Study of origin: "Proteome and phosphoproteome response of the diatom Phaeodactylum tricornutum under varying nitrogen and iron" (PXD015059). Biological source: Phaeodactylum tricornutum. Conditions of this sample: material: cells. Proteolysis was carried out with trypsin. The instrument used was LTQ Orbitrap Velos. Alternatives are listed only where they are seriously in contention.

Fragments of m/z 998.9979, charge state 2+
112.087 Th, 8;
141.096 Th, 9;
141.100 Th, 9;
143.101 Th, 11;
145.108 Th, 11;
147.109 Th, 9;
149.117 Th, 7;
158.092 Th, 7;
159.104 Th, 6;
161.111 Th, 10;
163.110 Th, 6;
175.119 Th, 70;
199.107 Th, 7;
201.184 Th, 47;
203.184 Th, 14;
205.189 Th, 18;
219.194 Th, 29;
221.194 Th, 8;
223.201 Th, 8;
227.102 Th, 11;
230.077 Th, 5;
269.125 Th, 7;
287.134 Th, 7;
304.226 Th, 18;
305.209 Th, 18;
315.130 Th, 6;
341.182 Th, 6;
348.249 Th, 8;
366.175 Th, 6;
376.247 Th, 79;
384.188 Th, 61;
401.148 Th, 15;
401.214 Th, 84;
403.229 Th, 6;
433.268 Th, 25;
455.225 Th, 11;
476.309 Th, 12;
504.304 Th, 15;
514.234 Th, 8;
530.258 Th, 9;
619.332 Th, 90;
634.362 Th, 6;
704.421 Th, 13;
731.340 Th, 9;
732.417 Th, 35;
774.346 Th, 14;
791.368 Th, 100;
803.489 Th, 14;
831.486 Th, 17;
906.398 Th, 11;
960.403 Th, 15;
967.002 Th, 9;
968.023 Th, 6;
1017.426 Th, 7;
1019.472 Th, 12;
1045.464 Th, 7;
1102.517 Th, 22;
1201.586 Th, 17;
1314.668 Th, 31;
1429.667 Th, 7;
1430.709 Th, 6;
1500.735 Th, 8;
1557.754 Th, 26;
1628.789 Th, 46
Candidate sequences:
* (+304.21)-AGADIVM(+15.99)LDNFEPER (confidence 99%)
Mods: an iTRAQ 8-plex tag on the N-terminus and oxidation on M7
Backbone bonds with an ion: 12 of 14
Species: Phaeodactylum tricornutum
Observed mass: 1995.981 Da
Residues whose order the peaks leave open: N10-F11, P13-E14
Assignments: 175.119 [y1], 401.214 [y3], 530.258 [y4], 791.368 [y6], 906.398 [y7], 1019.472 [y8], 376.247 [b1], 433.268 [b2], 504.304 [b3], 619.332 [b4], 732.417 [b5], 831.486 [b6], 158.092 [y1-NH3], 287.134 [y2-NH3], 384.188 [y3-NH3], 774.346 [y6-NH3], 1102.517 [y9-CH4SO], 1201.586 [y10-CH4SO], 1314.668 [y11-CH4SO], 1500.735 [y13-CH4SO], 1557.754 [y14-CH4SO], 348.249 [a1], 476.309 [a3], 704.421 [a5], 803.489 [a6], 967.002 [parent-CH4SO++], 199.107 [int. EP-CO], 227.102 [int. EP], 230.077 [int. DN], 112.087 [imm. R-NH3], 305.209 [tag ion]